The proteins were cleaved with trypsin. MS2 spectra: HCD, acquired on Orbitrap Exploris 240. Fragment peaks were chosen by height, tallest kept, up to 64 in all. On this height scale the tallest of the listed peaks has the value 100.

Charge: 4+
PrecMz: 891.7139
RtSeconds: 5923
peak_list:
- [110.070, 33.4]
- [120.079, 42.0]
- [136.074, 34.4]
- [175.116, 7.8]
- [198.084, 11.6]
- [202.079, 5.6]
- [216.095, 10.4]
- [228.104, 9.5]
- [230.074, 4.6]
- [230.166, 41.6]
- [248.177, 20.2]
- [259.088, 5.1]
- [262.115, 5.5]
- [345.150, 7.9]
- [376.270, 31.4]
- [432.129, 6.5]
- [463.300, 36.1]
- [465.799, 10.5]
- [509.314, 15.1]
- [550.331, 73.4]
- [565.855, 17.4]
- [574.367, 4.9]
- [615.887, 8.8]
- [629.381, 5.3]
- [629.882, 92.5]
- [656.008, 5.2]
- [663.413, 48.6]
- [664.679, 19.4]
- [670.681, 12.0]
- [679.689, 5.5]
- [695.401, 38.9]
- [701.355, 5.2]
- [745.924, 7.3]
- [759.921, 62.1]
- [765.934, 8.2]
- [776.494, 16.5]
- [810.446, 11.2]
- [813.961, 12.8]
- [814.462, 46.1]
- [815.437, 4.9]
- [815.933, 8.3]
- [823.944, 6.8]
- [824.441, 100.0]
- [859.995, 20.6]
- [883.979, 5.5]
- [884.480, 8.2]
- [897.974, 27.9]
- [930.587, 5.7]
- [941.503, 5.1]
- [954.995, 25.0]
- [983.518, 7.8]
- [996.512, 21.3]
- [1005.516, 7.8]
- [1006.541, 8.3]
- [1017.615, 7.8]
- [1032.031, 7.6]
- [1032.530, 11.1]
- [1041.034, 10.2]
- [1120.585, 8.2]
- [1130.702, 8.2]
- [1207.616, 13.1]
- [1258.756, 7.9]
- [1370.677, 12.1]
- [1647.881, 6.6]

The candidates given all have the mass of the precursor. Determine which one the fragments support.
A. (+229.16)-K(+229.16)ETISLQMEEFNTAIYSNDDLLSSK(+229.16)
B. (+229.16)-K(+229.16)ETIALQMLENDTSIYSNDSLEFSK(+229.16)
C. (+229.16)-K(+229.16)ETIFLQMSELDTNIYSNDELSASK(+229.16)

Candidate A.

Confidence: very strong
Assignments:
m/z 120.079: F immonium
m/z 136.074: Y immonium
m/z 198.084: internal NT-H2O
m/z 202.079: internal SN
m/z 216.095: internal NT
m/z 230.074: internal ND
m/z 230.166: tag ion
m/z 259.088: internal EE
m/z 262.115: internal FN
m/z 376.270: y1
m/z 432.129: internal SNDD
m/z 463.300: y2
m/z 465.799: b4++
m/z 509.314: b5++
m/z 550.331: y3
m/z 565.855: b6++
m/z 629.882: b7++
m/z 663.413: y4
m/z 695.401: b8++
m/z 759.921: b9++
m/z 776.494: y5
m/z 815.437: b10-H2O++
m/z 815.933: b10-NH3++
m/z 824.441: b10++
m/z 897.974: b11++
m/z 930.587: b4
m/z 954.995: b12++
m/z 996.512: b13-H2O++
m/z 1005.516: b13++
m/z 1006.541: y7
m/z 1017.615: b5
m/z 1032.031: b14-H2O++
m/z 1032.530: b14-NH3++
m/z 1041.034: b14++
m/z 1120.585: y8
m/z 1130.702: b6
m/z 1207.616: y9
m/z 1258.756: b7
m/z 1370.677: y10
m/z 1647.881: b10